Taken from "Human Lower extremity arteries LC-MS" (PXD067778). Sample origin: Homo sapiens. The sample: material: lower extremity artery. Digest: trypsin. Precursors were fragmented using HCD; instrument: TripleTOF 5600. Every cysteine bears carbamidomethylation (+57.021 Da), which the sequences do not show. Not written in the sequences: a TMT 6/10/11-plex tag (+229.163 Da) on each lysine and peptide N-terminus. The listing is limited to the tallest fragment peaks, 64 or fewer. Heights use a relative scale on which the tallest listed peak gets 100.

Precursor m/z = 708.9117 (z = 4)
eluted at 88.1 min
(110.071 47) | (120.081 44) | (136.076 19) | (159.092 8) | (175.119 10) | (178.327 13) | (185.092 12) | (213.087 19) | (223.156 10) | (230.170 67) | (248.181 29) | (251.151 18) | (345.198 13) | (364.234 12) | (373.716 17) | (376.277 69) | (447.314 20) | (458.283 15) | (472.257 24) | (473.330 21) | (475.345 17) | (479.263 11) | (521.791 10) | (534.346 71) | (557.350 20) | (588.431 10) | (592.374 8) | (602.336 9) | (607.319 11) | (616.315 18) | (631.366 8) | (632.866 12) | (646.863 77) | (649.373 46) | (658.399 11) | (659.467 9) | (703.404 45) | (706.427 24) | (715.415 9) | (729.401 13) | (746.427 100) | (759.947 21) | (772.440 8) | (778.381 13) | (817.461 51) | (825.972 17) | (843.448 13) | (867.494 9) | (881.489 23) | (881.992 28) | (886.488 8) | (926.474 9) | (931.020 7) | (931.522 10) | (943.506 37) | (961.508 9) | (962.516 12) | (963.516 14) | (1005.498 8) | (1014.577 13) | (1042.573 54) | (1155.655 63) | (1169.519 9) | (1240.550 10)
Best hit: DIVTNNGVIHLIDQVLIPDSAK
Est. probability: 0.99
Modifications: only the fixed ones
Molecular formula: C121[13C]8H216N30[15N]2O38
Monoisotopic mass: 2831.6162 Da
Mass error: +0.5 ppm
Intensity explained: 72%
Cleavages seen: 20 of 21
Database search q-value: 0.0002
Organism: Homo sapiens
Neutral mass: 2831.618 Da
Order not shown by the fragments: none
Fragment matches:
(110.071 47) <imm(H)> | (120.081 44) <unassigned> | (136.076 19) <unassigned> | (159.092 8) <unassigned> | (175.119 10) <unassigned> | (178.327 13) <unassigned> | (185.092 12) <PD-CO internal> | (213.087 19) <PD internal> | (223.156 10) <IH-CO internal> | (230.170 67) <whole tag> | (248.181 29) <unassigned> | (251.151 18) <IH internal> | (345.198 13) <b1> | (364.234 12) <IHL internal> | (373.716 17) <y5++> | (376.277 69) <y1> | (447.314 20) <y2> | (458.283 15) <b2> | (472.257 24) <unassigned> | (473.330 21) <unassigned> | (475.345 17) <unassigned> | (479.263 11) <HLID internal> | (521.791 10) <unassigned> | (534.346 71) <y3> | (557.350 20) <b3> | (588.431 10) <unassigned> | (592.374 8) <unassigned> | (602.336 9) <unassigned> | (607.319 11) <unassigned> | (616.315 18) <unassigned> | (631.366 8) <y4-H2O> | (632.866 12) <unassigned> | (646.863 77) <b10++> | (649.373 46) <y4> | (658.399 11) <b4> | (659.467 9) <unassigned> | (703.404 45) <b11++> | (706.427 24) <unassigned> | (715.415 9) <unassigned> | (729.401 13) <y5-NH3> | (746.427 100) <y5> | (759.947 21) <b12++> | (772.440 8) <b5> | (778.381 13) <unassigned> | (817.461 51) <b13++> | (825.972 17) <unassigned> | (843.448 13) <unassigned> | (867.494 9) <unassigned> | (881.489 23) <b14++> | (881.992 28) <b14++ isotope> | (886.488 8) <b6> | (926.474 9) <b7-NH3> | (931.020 7) <b15++> | (931.522 10) <b15++ isotope> | (943.506 37) <b7> | (961.508 9) <unassigned> | (962.516 12) <unassigned> | (963.516 14) <unassigned> | (1005.498 8) <unassigned> | (1014.577 13) <a8> | (1042.573 54) <b8> | (1155.655 63) <b9> | (1169.519 9) <unassigned> | (1240.550 10) <unassigned>
Further peaks fit a co-eluting peptide: SETSGSFEDALLAIVK, charge 3, m/z 709.07; its peaks: y2 475.345, y3 588.431, y4 659.467, b6 778.381, b9 1169.519, b10 1240.550